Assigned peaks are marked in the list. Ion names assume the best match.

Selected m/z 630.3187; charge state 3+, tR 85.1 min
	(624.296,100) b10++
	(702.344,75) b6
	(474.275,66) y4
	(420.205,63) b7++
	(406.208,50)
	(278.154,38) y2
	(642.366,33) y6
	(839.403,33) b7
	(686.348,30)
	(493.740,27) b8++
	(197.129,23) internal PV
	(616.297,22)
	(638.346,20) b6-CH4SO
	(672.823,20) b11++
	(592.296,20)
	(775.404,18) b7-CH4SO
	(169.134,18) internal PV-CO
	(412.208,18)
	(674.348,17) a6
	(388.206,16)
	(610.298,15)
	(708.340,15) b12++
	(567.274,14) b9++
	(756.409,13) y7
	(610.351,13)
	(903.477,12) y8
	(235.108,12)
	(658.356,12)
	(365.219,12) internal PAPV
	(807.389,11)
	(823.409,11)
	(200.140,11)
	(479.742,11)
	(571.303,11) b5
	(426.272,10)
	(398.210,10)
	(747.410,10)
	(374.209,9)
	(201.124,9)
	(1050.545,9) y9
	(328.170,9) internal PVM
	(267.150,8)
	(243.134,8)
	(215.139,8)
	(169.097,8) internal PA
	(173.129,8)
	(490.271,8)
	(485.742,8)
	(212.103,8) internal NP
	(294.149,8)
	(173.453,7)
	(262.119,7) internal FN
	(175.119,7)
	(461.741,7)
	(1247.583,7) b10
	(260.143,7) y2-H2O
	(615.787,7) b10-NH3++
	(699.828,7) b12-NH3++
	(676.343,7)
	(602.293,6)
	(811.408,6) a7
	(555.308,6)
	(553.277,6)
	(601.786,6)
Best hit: RPM[Oxidation]IGMHFFNPAPVMK
Probability correct: 60%
Alternative assignments: RPMIGM[Oxidation]HFFNPAPVMK, 35%

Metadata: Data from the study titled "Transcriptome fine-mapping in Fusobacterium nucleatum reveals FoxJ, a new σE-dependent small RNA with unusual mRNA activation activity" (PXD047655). The sample analysed here came from Fusobacterium nucleatum subsp. nucleatum ATCC 23726. Recorded for this sample: strain: ATCC 23726; material: cells; genome: NZ_CP028109.1. Cleavage enzyme: trypsin. Instrument: Orbitrap Fusion (fragmentation by HCD).